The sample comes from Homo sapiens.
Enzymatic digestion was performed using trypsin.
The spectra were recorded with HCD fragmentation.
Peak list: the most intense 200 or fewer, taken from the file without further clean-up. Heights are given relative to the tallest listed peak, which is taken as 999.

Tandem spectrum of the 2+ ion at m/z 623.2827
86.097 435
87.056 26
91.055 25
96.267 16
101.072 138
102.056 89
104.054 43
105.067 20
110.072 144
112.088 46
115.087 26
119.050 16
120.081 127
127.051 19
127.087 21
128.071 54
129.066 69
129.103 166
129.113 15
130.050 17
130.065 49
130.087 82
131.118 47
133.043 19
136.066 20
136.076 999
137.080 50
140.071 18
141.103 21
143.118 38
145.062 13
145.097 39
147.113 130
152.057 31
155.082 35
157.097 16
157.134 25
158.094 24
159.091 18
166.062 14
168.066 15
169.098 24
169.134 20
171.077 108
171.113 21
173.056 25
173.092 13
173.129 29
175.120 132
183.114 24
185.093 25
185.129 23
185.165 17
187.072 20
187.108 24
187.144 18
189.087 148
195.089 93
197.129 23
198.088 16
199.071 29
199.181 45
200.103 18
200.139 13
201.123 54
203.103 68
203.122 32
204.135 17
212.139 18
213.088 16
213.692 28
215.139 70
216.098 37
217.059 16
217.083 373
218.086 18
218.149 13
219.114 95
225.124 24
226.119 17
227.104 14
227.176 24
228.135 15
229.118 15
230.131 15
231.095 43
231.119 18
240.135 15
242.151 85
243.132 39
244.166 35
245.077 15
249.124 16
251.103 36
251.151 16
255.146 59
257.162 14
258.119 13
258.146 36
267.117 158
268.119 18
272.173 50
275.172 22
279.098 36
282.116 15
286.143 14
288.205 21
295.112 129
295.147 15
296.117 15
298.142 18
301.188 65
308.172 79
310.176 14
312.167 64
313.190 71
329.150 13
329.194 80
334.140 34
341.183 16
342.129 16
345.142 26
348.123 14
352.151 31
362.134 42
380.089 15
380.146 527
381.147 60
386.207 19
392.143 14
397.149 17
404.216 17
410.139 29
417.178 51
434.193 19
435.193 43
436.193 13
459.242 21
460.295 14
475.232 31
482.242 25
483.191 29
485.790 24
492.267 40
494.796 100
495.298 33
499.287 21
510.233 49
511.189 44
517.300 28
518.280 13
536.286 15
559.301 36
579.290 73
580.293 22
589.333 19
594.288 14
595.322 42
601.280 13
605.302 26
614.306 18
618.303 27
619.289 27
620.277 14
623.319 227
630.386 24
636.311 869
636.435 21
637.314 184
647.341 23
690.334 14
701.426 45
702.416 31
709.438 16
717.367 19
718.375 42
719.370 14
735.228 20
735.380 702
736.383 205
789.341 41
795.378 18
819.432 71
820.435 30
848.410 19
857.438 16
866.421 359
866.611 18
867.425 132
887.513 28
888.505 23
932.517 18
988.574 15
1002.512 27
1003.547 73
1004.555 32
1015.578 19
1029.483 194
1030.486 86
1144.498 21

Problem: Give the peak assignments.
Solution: immonium M 104.054; immonium R-NH3 112.088; int. GS-H2O 127.051; int. GP-CO 127.087; int. VG-CO 129.103; immonium R 129.113; immonium Y 136.076; immonium Y iso1 137.080; int. GS 145.062; int. GP 155.082; int. VG 157.097; y1-NH3 158.094; y1 175.120; a2 189.087; b2-H2O 199.071; b2 217.083; b2 iso1 218.086; int. SY 251.103; y2-NH3 255.146; int. YM-CO 267.117; int. YM-CO iso1 268.119; y2 272.173; int. DY 279.098; int. YM 295.112; int. YM iso1 296.117; y3-NH3 312.167; y3 329.194; a3 352.151; b3-H2O 362.134; b3 380.146; b3 iso1 381.147; int. DYM 410.139; y4-NH3 475.232; a4 483.191; b4 511.189; y5 579.290; y5 iso1 580.293; y6-H2O 618.303; y6-NH3 619.289; y6 636.311; y6 iso1 637.314; y7-H2O 717.367; y7 735.380; y7 iso1 736.383; y8-H2O 848.410; y8 866.421; y8 iso1 867.425; y9 1029.483; y9 iso1 1030.486

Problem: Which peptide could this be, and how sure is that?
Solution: TDYMVGSYGPR (firm)
Probably mixed in: TEQSVALLEQK [z=2] - y1 147.113; y2 275.172; y3 404.216; y4 517.300; y5 630.386; y6 701.426; y9 1015.578